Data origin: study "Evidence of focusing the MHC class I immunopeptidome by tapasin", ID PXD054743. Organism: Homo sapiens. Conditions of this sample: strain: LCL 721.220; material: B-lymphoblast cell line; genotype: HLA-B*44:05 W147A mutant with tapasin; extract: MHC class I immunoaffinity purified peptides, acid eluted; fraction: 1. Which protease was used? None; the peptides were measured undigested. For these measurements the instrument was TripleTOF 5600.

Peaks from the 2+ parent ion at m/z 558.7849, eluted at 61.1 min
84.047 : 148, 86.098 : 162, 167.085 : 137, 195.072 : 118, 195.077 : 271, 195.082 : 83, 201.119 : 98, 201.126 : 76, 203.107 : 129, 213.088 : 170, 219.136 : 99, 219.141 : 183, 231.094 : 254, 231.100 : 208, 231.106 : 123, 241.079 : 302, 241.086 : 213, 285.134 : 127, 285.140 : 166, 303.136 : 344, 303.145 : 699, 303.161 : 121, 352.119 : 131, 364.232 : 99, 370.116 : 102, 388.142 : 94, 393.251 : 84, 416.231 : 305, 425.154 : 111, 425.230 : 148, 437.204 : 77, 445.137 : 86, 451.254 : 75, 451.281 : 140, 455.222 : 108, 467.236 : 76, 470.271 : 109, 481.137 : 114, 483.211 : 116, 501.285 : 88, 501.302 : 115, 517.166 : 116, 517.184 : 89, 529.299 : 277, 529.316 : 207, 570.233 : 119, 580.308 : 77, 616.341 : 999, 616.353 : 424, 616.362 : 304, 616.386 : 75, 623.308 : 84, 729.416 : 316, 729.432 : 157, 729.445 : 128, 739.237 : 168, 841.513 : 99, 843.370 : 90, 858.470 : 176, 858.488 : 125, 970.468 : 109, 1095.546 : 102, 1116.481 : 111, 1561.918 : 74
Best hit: EEEISLIHF
Assignment confidence: high
Modifications: none
Mass error: +4.8 ppm
Intensity explained: 35%
Backbone bonds with an ion: 6 of 8
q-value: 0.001
Peaks accounted for: imm. L/I 86.098 | a2 231.100 | b2-18 241.079 | y2-18 285.134 | y2 303.145 | b3 388.142 | y3 416.231 | b8-18^2+ 467.236 | b4-18 483.211 | y4 529.316 | b5-18 570.233 | y5 616.341 | y6 729.432 | y7 858.470